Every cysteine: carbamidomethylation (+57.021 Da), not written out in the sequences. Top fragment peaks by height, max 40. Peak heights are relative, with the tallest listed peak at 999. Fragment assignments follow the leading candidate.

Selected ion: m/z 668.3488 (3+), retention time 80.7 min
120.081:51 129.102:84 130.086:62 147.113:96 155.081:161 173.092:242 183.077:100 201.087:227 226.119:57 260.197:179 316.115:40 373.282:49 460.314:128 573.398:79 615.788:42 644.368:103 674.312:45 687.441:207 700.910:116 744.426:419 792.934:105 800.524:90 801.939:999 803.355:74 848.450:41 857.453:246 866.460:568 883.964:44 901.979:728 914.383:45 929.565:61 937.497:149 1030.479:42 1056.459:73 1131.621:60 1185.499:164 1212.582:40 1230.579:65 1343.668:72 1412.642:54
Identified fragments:
147.113,y1 +K
260.197,y2 +L
373.282,y3 +I
460.314,y4 +S
573.398,y5 +L
687.441,y6 +N
800.524,y7 +L
929.565,y8 +E
1131.621,y10 +SD
644.368,y11++ +R
700.910,y12++ +L
744.426,y13++ +S
801.939,y14++ +D
866.460,y15++ +E
901.979,y16++ +A
937.497,y17++ +A
201.087,b2 +EA
129.102,y1-H2O
130.086,y1-NH3
792.934,y14-H2O++
857.453,y15-H2O++
183.077,b2-H2O
1056.459,b10-H2O
1185.499,b11-H2O
1412.642,b13-H2O
173.092,a2
316.115,int AED
Interpretation: EAAEDSLRSDELNLSILK (99%)
PTMs: none
Chemical formula: C84H143N23O33
Monoisotopic mass: 2002.0219 Da
Precursor mass error: +1.3 ppm
Share of listed intensity explained: 87%
Bond coverage: 16 of 17
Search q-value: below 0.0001
Protein match: Fructokinase-like 1 (KIW84_076637, A0A9D5A3R4)
Protein positions: 216-233
Taxon: Pisum sativum
Precursor neutral mass: 2002.025 Da
Order taken from the database: S9-D10

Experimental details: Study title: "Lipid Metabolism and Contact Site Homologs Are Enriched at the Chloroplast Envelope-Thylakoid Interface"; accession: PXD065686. The origin of the sample is Lathyrus oleraceus. Proteolysis: trypsin. Run on Orbitrap Eclipse.